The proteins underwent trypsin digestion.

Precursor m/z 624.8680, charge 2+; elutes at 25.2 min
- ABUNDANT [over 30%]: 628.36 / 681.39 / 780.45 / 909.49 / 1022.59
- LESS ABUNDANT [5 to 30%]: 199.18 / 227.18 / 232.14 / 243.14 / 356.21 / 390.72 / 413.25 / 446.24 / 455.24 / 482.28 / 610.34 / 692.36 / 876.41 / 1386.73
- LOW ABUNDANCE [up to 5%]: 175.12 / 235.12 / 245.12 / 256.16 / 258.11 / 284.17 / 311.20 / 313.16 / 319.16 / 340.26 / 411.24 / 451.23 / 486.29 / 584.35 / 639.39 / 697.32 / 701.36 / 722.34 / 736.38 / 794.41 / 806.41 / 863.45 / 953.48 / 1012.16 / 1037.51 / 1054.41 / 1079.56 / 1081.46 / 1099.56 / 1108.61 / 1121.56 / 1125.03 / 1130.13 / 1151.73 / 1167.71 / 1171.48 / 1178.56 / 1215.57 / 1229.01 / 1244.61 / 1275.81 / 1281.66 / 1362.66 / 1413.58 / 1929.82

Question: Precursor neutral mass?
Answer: Using (m/z − 1.00728) × 2, the mass is 1247.721 Da.

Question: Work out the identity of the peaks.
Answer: 175.12: y1; 199.18: a2; 227.18: b2; 232.14: y2; 340.26: b3; 356.21: int ILE; 390.72: y7++; 446.24: y8-H2O++; 455.24: y8++; 482.28: y4; 610.34: y5; 681.39: y6; 780.45: y7; 909.49: y8; 1022.59: y9

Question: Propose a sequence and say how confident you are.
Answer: LILEVAQHLGR
Match probability: 0.99
Could also be: -

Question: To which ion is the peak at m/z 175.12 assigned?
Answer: The ion observed at m/z 175.12 is y1. It represents the last residue (R), charge 1+.

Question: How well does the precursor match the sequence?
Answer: A theoretical m/z of 624.8748 puts the error at -10.8 ppm.

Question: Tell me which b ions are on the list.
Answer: b2 and b3.

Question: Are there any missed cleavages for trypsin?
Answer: Zero missed sites.